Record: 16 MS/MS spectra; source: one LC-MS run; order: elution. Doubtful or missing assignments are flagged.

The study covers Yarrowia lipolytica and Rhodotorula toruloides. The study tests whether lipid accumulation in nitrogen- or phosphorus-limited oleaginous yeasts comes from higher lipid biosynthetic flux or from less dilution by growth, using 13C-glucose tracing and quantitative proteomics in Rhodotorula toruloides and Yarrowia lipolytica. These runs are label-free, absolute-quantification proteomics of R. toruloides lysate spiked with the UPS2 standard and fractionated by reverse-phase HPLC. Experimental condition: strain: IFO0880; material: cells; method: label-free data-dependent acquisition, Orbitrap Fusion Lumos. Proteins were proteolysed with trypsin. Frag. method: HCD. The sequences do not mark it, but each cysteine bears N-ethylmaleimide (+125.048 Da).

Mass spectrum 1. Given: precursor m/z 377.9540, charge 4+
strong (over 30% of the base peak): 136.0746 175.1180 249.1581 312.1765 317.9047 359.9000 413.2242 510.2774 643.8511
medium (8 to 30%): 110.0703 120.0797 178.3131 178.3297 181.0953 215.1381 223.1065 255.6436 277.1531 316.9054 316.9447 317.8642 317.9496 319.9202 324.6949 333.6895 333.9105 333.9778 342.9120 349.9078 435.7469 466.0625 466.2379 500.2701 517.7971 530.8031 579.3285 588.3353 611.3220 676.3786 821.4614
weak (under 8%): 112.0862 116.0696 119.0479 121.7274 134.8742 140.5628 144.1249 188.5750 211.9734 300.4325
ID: SYTPT[-18.0106]RPLTPTHR
Conf.: 75%
Alternatives: SYT[-18.0106]PTRPLTPTHR (prob. 5%)
Matched peaks for the leading candidate:
m/z 110.07: immonium H
m/z 112.09: immonium R-NH3
m/z 136.07: immonium Y
m/z 175.12: y1
m/z 181.10: internal-PT[-18.0106]
m/z 215.14: internal-LT
m/z 223.11: a2
m/z 255.64: y4^2
m/z 312.18: y2
m/z 413.22: y3
m/z 500.27: b9^2
m/z 510.28: y4
m/z 530.80: y9^2
m/z 579.33: y10^2
m/z 611.32: y5
m/z 821.46: y7

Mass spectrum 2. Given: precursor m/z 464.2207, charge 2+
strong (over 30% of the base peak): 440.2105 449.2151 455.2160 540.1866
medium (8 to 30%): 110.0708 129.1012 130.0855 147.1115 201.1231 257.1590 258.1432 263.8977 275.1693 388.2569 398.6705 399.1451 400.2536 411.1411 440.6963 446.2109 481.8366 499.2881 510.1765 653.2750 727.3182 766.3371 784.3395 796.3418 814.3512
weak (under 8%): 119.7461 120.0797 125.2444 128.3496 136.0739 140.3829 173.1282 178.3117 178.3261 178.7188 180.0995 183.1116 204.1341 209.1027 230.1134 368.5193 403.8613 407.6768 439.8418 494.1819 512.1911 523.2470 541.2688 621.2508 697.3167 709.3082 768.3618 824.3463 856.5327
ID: ISADELQK, carrying an aluminium ion in place of three protons (+23.958 Da) at an undetermined site
Conf.: 90%
Matched peaks:
m/z 129.10: y1-H2O
m/z 130.09: y1-NH3
m/z 147.11: y1
m/z 173.13: a2
m/z 183.11: b2-H2O
m/z 201.12: b2
m/z 257.16: y2-H2O
m/z 258.14: y2-NH3
m/z 275.17: y2
m/z 388.26: y3
m/z 398.67: y7-H2O^2
m/z 407.68: y7^2
m/z 411.14: b4
m/z 455.22: precursor-H2O^2
m/z 499.29: y4-H2O
m/z 510.18: internal-D[+23.9581]ELQ
m/z 512.19: a5
m/z 540.19: b5
m/z 653.28: b6
m/z 709.31: y6-H2O
m/z 727.32: y6
m/z 796.34: y7-H2O
m/z 814.35: y7

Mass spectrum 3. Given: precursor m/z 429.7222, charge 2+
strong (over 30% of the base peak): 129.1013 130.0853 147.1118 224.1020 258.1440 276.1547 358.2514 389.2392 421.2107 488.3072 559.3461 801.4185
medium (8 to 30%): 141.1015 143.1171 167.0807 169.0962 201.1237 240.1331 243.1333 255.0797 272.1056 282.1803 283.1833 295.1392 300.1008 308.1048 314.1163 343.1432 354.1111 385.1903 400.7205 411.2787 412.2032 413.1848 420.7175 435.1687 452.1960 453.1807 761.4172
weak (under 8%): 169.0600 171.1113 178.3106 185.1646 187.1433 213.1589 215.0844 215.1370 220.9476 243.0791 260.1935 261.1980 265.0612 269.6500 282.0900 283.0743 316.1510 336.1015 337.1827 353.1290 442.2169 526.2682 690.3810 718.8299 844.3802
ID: GQ[-17.0265]MAVIEK
Conf.: 70%
Matched peaks:
m/z 129.10: y1-H2O
m/z 130.09: y1-NH3
m/z 143.12: internal-AV-CO
m/z 147.11: y1
m/z 169.06: b2
m/z 171.11: internal-AV
m/z 185.16: internal-VI-CO
m/z 213.16: internal-VI
m/z 215.08: internal-Q[-17.0265]M-CO
m/z 215.14: internal-IE-CO
m/z 243.08: internal-Q[-17.0265]M
m/z 243.13: internal-IE
m/z 258.14: y2-H2O
m/z 272.11: a3
m/z 276.15: y2
m/z 282.09: b3-H2O
m/z 283.07: b3-NH3
m/z 300.10: b3
m/z 314.12: internal-Q[-17.0265]MA
m/z 337.18: y6-NH3^2
m/z 353.13: b4-H2O
m/z 354.11: b4-NH3
m/z 389.24: y3
m/z 413.18: internal-Q[-17.0265]MAV
m/z 420.72: precursor-H2O^2
m/z 421.21: precursor-NH3^2
m/z 452.20: b5-H2O
m/z 453.18: b5-NH3
m/z 488.31: y4
m/z 559.35: y5
m/z 690.38: y6
m/z 801.42: y7

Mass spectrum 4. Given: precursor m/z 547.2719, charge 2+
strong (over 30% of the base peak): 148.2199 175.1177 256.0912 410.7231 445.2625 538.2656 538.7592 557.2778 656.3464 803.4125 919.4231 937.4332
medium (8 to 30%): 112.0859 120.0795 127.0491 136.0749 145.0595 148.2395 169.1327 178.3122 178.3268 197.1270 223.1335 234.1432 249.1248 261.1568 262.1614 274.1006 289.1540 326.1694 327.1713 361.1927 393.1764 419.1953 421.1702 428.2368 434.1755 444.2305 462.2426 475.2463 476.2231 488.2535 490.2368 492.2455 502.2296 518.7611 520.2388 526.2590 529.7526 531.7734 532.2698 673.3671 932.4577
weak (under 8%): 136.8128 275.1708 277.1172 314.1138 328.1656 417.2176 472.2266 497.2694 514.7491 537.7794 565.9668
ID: GSEFVENRR
Conf.: 99%
Elemental formula: C45H72N16O16; Backbone bonds with an ion: 7 of 8; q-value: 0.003
Matched peaks:
m/z 112.09: immonium R-NH3
m/z 120.08: immonium F
m/z 127.05: b2-H2O
m/z 145.06: b2
m/z 175.12: y1
m/z 249.12: internal-EF-CO
m/z 256.09: b3-H2O
m/z 274.10: b3
m/z 277.12: internal-EF
m/z 393.18: a4
m/z 410.72: y6^2
m/z 421.17: b4
m/z 428.24: y3-NH3
m/z 445.26: y3
m/z 475.25: y7^2
m/z 492.25: a5
m/z 502.23: b5-H2O
m/z 518.76: y8^2
m/z 520.24: b5
m/z 538.27: precursor-H2O^2
m/z 538.76: precursor-NH3^2
m/z 557.28: y4-NH3
m/z 656.35: y5-NH3
m/z 673.37: y5
m/z 803.41: y6-NH3
m/z 919.42: b8
m/z 932.46: y7-NH3

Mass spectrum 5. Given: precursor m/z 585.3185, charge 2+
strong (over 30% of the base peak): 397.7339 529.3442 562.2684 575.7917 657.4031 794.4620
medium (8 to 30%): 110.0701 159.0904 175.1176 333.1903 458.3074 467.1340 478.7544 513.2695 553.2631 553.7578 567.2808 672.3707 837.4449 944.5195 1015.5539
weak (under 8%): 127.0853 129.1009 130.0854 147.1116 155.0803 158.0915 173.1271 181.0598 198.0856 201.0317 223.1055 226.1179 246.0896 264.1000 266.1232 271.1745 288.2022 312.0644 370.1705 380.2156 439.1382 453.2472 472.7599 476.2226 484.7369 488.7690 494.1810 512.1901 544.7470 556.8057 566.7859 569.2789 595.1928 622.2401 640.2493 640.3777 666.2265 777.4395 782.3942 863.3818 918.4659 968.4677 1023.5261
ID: GPAGSKPEIWK
Conf.: 85%
Elemental formula: C54H84N14O15; Backbone bonds with an ion: 7 of 10; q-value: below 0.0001
Matched peaks:
m/z 127.09: a2
m/z 129.10: y1-H2O
m/z 130.09: y1-NH3
m/z 147.11: y1
m/z 155.08: b2
m/z 159.09: immonium W
m/z 226.12: b3
m/z 333.19: y2
m/z 370.17: b5
m/z 472.76: y8^2
m/z 556.81: y10^2
m/z 672.37: y5
m/z 837.44: b9
m/z 944.52: y8
m/z 1015.55: y9
m/z 1023.53: b10

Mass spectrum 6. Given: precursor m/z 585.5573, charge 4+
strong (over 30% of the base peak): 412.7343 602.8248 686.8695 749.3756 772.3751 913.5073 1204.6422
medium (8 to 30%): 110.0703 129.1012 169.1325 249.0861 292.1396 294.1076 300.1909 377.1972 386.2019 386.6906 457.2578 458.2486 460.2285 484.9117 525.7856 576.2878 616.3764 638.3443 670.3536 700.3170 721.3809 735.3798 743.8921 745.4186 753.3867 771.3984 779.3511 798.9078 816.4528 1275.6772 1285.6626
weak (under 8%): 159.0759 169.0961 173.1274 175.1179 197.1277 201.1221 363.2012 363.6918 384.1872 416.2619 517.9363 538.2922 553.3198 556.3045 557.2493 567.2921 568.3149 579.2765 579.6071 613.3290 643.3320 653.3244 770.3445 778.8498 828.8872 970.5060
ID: ASKPTANTVN[-17.0265]PAPGHPAEGSLAIR
Conf.: 70%
Matched peaks:
m/z 110.07: immonium H
m/z 159.08: b2
m/z 169.10: internal-PA
m/z 173.13: internal-TV-CO
m/z 175.12: y1
m/z 201.12: internal-TV
m/z 292.14: internal-PGH
m/z 377.20: b8-H2O^2
m/z 384.19: internal-PTAN
m/z 386.20: b8^2
m/z 457.26: y9^2
m/z 458.25: y14^3
m/z 460.23: internal-PAPGH
m/z 525.79: y10^2
m/z 538.29: b6-H2O
m/z 556.30: b6
m/z 602.82: y12^2
m/z 616.38: y6
m/z 638.34: y13^2
m/z 653.32: b7-NH3
m/z 670.35: b7
m/z 686.87: y14^2
m/z 735.38: y15^2
m/z 745.42: y7
m/z 753.39: b8-H2O
m/z 771.40: b8
m/z 816.45: y8
m/z 913.51: y9
m/z 1204.64: y12
m/z 1275.68: y13

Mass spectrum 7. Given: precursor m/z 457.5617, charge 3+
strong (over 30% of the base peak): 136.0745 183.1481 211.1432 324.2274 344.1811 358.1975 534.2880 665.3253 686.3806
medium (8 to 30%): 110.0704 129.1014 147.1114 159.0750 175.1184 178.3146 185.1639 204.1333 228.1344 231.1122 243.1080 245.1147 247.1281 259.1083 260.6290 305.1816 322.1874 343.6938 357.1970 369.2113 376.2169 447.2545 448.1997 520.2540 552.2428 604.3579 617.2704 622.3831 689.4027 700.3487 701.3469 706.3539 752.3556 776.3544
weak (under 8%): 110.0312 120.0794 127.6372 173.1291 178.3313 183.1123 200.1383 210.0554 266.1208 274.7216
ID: PGHIDVSMSAATGK
Conf.: 99%
Elemental formula: C57H95N17O20S; Backbone bonds with an ion: 9 of 13; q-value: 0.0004
Matched peaks:
m/z 110.07: immonium H
m/z 129.10: y1-H2O
m/z 147.11: y1
m/z 204.13: y2
m/z 260.63: b5^2
m/z 305.18: y3
m/z 376.22: y4
m/z 447.25: y5
m/z 520.25: b5
m/z 534.29: y6
m/z 665.33: y7
m/z 706.35: b7
m/z 752.36: y8

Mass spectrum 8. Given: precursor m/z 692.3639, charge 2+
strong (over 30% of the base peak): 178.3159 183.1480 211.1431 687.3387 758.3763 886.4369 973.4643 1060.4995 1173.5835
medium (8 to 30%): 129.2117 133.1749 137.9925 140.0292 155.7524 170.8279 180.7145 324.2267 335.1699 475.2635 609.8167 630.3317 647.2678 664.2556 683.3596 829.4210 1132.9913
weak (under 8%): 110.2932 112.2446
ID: PLLSSGAAPDAQTR
Conf.: 99%
Elemental formula: C58H98N18O21; Backbone bonds with an ion: 8 of 13; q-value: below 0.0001
Matched peaks:
m/z 183.15: a2
m/z 211.14: b2
m/z 324.23: b3
m/z 475.26: y4
m/z 683.36: precursor-H2O^2
m/z 687.34: y6
m/z 758.38: y7
m/z 829.42: y8
m/z 886.44: y9
m/z 973.46: y10
m/z 1060.50: y11
m/z 1173.58: y12

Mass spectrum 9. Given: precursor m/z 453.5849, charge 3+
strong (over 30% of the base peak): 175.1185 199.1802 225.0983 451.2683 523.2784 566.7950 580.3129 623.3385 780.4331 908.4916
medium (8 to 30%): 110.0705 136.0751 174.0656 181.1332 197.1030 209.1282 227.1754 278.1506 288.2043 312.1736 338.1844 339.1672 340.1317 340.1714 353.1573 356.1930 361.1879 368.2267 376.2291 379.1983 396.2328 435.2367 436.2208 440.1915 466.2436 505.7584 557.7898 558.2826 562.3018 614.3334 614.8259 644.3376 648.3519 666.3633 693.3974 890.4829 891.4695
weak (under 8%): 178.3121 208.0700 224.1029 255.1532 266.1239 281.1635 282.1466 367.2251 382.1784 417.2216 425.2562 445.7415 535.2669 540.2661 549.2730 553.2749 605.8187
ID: LLSHQSLEYLR
Conf.: 99%
Elemental formula: C61H99N17O18; Backbone bonds with an ion: 10 of 10; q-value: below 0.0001
Matched peaks:
m/z 110.07: immonium H
m/z 136.08: immonium Y
m/z 175.12: y1
m/z 197.10: internal-SH-CO
m/z 199.18: a2
m/z 225.10: internal-SH
m/z 227.18: b2
m/z 281.16: b5-H2O^2
m/z 282.15: y4-NH3^2
m/z 288.20: y2
m/z 338.18: internal-LSH
m/z 353.16: internal-SHQ
m/z 440.19: internal-SHQS
m/z 445.74: b8-H2O^2
m/z 451.27: b4
m/z 466.24: internal-LSHQ
m/z 523.28: y8^2
m/z 557.79: y9-H2O^2
m/z 558.28: y9-NH3^2
m/z 562.30: b5-NH3
m/z 566.80: y9^2
m/z 580.31: y4
m/z 614.33: y10-H2O^2
m/z 614.83: y10-NH3^2
m/z 623.34: y10^2
m/z 648.35: b6-H2O
m/z 666.36: b6
m/z 693.40: y5
m/z 780.43: y6
m/z 890.48: b8-H2O
m/z 891.47: b8-NH3
m/z 908.49: b8

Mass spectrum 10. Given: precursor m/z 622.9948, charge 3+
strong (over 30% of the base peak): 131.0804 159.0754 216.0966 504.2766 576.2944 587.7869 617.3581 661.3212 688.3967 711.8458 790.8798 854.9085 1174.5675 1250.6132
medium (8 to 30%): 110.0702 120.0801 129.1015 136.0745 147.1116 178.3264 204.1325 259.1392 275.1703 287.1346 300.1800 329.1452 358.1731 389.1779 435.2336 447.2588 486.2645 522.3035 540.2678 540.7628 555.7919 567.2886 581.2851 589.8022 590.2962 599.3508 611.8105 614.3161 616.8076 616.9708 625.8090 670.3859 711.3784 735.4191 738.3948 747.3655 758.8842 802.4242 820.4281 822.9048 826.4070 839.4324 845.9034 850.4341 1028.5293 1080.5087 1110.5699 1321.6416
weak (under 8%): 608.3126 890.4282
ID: TPVHLYQGSN[-17.0265]VALGTAAGK
Conf.: 55%
Alternatives: TPVHLYQ[-17.0265]GSNVALGTAAGK (prob. 10%)
Matched peaks for the leading candidate:
m/z 110.07: immonium H
m/z 129.10: y1-H2O
m/z 136.07: immonium Y
m/z 147.11: y1
m/z 204.13: y2
m/z 275.17: y3
m/z 300.18: y7-H2O^2
m/z 435.23: b4
m/z 447.26: y5
m/z 486.26: y11^2
m/z 504.28: y6
m/z 540.76: b10^2
m/z 581.29: b11-H2O^2
m/z 590.30: b11^2
m/z 599.35: y7-H2O
m/z 616.81: b12-H2O^2
m/z 617.36: y7
m/z 625.81: b12^2
m/z 670.39: y8-H2O
m/z 688.40: y8
m/z 711.38: b6
m/z 738.39: internal-PVHLYQ
m/z 839.43: b7
m/z 1028.53: y12
m/z 1080.51: b10
m/z 1250.61: b12

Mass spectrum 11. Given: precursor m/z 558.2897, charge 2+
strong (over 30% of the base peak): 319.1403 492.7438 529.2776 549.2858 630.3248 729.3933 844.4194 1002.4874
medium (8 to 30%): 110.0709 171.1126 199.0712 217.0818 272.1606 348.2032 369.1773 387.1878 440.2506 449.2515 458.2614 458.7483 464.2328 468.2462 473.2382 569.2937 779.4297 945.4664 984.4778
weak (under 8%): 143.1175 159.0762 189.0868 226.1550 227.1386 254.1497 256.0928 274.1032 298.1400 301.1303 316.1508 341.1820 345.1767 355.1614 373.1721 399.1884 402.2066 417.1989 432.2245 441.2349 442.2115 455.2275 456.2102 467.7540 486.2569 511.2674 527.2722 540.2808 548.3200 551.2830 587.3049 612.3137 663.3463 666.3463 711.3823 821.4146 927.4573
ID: LGTDVTPIHY
Conf.: 99%
Elemental formula: C51H78N12O16; Backbone bonds with an ion: 9 of 9; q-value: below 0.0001
Matched peaks:
m/z 110.07: immonium H
m/z 143.12: a2
m/z 159.08: internal-GT
m/z 171.11: b2
m/z 189.09: internal-TD-CO
m/z 199.07: internal-TD-H2O
m/z 217.08: internal-TD
m/z 254.15: b3-H2O
m/z 256.09: internal-GTD-H2O
m/z 272.16: b3
m/z 274.10: internal-GTD
m/z 298.14: internal-TDV-H2O
m/z 301.13: y2-H2O
m/z 316.15: internal-TDV
m/z 319.14: y2
m/z 348.20: internal-PIH
m/z 369.18: b4-H2O
m/z 373.17: internal-GTDV
m/z 387.19: b4
m/z 417.20: internal-TDVT
m/z 432.22: y3
m/z 449.25: internal-TPIH
m/z 458.26: a5
m/z 458.75: b9-H2O^2
m/z 464.23: y8-H2O^2
m/z 467.75: b9^2
m/z 468.25: b5-H2O
m/z 473.24: y8^2
m/z 486.26: b5
m/z 492.74: y9-H2O^2
m/z 511.27: y4-H2O
m/z 529.28: y4
m/z 549.29: precursor-H2O^2
m/z 569.29: b6-H2O
m/z 587.30: b6
m/z 612.31: y5-H2O
m/z 630.32: y5
m/z 666.35: b7-H2O
m/z 711.38: y6-H2O
m/z 729.39: y6
m/z 779.43: b8-H2O
m/z 844.42: y7
m/z 927.46: y8-H2O
m/z 945.47: y8
m/z 984.48: y9-H2O
m/z 1002.49: y9

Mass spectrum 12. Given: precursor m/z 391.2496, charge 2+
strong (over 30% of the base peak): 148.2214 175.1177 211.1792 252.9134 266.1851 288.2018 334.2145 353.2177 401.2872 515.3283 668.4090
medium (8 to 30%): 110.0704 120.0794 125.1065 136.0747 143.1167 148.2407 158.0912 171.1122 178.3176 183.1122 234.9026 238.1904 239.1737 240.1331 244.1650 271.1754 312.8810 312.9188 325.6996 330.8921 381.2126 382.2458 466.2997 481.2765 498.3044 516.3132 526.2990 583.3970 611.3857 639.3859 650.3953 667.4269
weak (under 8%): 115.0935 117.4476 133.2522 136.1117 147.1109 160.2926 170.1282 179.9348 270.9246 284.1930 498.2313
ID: LGIN[-17.0265]IIR
Conf.: 70%
Matched peaks:
m/z 143.12: a2
m/z 158.09: y1-NH3
m/z 171.11: b2
m/z 175.12: y1
m/z 266.19: b3-H2O
m/z 271.18: y2-NH3
m/z 284.19: b3
m/z 288.20: y2
m/z 353.22: a4
m/z 381.21: b4
m/z 382.25: precursor-H2O^2
m/z 401.29: y3
m/z 481.28: y4-NH3
m/z 498.30: y4
m/z 611.39: y5
m/z 668.41: y6

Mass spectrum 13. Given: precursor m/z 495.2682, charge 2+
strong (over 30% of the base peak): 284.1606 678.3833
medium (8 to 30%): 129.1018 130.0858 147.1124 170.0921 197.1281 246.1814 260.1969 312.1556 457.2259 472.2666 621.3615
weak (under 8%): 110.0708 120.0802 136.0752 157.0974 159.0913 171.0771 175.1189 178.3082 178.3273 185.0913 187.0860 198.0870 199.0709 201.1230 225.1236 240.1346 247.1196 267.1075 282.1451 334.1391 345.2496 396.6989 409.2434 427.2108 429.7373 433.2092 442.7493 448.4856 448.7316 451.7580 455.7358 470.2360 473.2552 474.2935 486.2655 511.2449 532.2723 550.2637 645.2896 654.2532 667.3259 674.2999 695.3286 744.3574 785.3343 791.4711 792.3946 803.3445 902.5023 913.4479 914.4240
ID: DT[-18.0106]LGFEVVK
Conf.: 50%
Alternatives: D[-18.0106]TLGFEVVK (prob. 40%)
Matched peaks for the leading candidate:
m/z 120.08: immonium F
m/z 129.10: y1-H2O
m/z 130.09: y1-NH3
m/z 147.11: y1
m/z 171.08: a2
m/z 197.13: internal-T[-18.0106]L
m/z 199.07: b2
m/z 246.18: y2
m/z 284.16: a3
m/z 312.16: b3
m/z 334.14: internal-GFE
m/z 345.25: y3
m/z 433.21: internal-GFEV
m/z 474.29: y4
m/z 486.27: precursor-H2O^2
m/z 621.36: y5
m/z 645.29: b6
m/z 678.38: y6
m/z 744.36: b7
m/z 791.47: y7

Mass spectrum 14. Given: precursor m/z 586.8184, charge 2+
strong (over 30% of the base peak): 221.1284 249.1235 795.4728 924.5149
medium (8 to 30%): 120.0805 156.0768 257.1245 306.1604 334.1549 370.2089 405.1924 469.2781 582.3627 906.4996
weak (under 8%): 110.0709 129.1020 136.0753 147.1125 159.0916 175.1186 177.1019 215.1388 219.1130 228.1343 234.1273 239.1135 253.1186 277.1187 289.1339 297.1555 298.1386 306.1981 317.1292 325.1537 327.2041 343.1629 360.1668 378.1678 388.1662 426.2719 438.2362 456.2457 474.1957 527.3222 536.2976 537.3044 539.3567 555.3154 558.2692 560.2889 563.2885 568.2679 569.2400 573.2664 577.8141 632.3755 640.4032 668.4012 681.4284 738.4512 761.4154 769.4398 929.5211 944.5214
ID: TFEGGVLVITH
Conf.: 99%
Elemental formula: C54H85N13O16; Backbone bonds with an ion: 10 of 10; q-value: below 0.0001
Matched peaks:
m/z 110.07: immonium H
m/z 120.08: immonium F
m/z 156.08: y1
m/z 215.14: internal-IT
m/z 221.13: a2
m/z 239.11: y2-H2O
m/z 249.12: b2
m/z 257.12: y2
m/z 277.12: internal-FE
m/z 327.20: internal-GGVL
m/z 343.16: internal-EGGV
m/z 370.21: y3
m/z 378.17: b3
m/z 469.28: y4
m/z 474.20: b5-H2O
m/z 536.30: y10^2
m/z 573.27: b6-H2O
m/z 577.81: precursor-H2O^2
m/z 582.36: y5
m/z 681.43: y6
m/z 738.45: y7
m/z 795.47: y8
m/z 906.50: y9-H2O
m/z 924.51: y9

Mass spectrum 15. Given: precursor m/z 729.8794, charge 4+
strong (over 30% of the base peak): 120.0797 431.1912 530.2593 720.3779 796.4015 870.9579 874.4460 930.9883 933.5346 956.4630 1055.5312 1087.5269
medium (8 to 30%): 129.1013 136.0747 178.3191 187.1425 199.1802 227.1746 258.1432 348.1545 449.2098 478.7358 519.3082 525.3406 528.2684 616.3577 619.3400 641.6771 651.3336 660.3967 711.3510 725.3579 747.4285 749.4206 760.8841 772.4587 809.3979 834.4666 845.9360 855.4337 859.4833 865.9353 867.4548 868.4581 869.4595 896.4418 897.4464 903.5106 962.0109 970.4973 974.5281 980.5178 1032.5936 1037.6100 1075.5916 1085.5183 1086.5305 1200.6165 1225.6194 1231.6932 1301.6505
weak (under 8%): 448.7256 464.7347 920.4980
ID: TLHPMTQFVIGVAALNHDSQFAARYK at M+1
Conf.: 90%
Elemental formula: C132H203N37O36S; Backbone bonds with an ion: 12 of 25; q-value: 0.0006
Matched peaks:
m/z 120.08: immonium F
m/z 129.10: y1-H2O
m/z 136.07: immonium Y
m/z 187.14: a2
m/z 478.74: b8^2
m/z 528.27: b9^2
m/z 725.36: y12^2
m/z 760.88: y13^2
m/z 796.40: y14^2
m/z 809.40: b7
m/z 845.94: y15^2
m/z 855.43: y23^3
m/z 865.94: y16-NH3^2
m/z 869.46: b24^3
m/z 874.45: y16^2
m/z 930.99: y17^2
m/z 956.46: b8
m/z 970.50: y8
m/z 980.52: y18^2
m/z 1055.53: b9
m/z 1085.52: y9
m/z 1086.53: y9 isotope
m/z 1225.62: b11

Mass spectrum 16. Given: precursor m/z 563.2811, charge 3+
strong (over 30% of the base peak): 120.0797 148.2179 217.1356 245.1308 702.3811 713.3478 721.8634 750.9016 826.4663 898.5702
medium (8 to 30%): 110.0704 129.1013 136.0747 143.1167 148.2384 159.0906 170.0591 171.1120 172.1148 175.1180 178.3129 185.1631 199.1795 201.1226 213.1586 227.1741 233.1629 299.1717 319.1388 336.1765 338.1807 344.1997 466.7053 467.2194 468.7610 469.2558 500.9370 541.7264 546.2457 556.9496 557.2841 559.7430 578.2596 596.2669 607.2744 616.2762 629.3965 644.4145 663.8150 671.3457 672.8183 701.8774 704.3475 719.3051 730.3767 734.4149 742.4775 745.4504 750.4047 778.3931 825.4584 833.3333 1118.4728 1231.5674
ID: MLVLLGEVGGVEEYR and an aluminium ion in place of three protons (+23.958 Da), position not fixed by the fragments
Conf.: 90%
Matched peaks:
m/z 136.07: immonium Y
m/z 175.12: y1
m/z 217.14: a2
m/z 245.13: b2
m/z 338.18: y2
m/z 344.20: b3
m/z 466.71: y8^2
m/z 467.22: y3
m/z 557.28: precursor-H2O^3
m/z 559.74: y10^2
m/z 607.27: y11-H2O^2
m/z 616.28: y11^2
m/z 663.82: y12-H2O^2
m/z 672.82: y12^2
m/z 713.35: y13-H2O^2
m/z 833.33: y7
m/z 1118.47: y10